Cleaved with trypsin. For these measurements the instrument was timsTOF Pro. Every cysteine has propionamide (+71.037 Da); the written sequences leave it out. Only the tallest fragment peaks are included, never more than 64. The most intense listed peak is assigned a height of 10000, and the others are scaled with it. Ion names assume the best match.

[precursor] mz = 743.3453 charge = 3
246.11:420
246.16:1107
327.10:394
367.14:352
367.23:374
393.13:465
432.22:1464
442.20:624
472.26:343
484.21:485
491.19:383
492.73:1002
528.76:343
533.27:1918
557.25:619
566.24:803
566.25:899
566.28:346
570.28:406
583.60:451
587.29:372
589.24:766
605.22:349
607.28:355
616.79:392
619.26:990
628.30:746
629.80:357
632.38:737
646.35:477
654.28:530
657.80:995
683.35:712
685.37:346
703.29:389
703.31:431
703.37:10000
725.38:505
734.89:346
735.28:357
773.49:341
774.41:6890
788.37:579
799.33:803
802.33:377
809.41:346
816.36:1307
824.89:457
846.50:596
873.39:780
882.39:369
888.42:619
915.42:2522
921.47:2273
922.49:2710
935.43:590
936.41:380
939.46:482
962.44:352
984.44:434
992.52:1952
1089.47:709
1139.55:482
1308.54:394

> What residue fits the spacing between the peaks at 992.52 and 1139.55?
Difference 147.03, in line with methionine (M) with oxidation (residue mass 147.04).

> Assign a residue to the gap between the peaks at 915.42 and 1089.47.
The peaks are 174.05 apart, matching cysteine (C) with propionamide with residue mass 174.05.

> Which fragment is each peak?
246.16 -> y(2) | 432.22 -> y(4) | 533.27 -> y(5) | 646.35 -> y(6) | 703.37 -> y(7) | 774.41 -> y(8) | 921.47 -> y(9) | 992.52 -> y(10) | 1139.55 -> y(11) | 570.28 -> y(11)(2+) | 935.43 -> y(17)(2+) | 472.26 -> b(4) | 587.29 -> b(5) | 816.36 -> b(7) | 915.42 -> b(8) | 1089.47 -> b(9) | 685.37 -> y(7)-18 | 962.44 -> y(18)-17(2+) | 799.33 -> b(7)-17 | 393.13 -> int(CM[+15.9949]A)

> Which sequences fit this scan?
ICALDDNVCM[+15.9949]AFAGLTADAR
ID confidence: near certain
Close rivals: none close

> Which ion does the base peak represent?
You are looking at y(7) at m/z 703.37, which corresponds to the last 7 residues (GLTADAR), charge 1+.

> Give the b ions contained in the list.
b4, b5, b7, b8 and b9.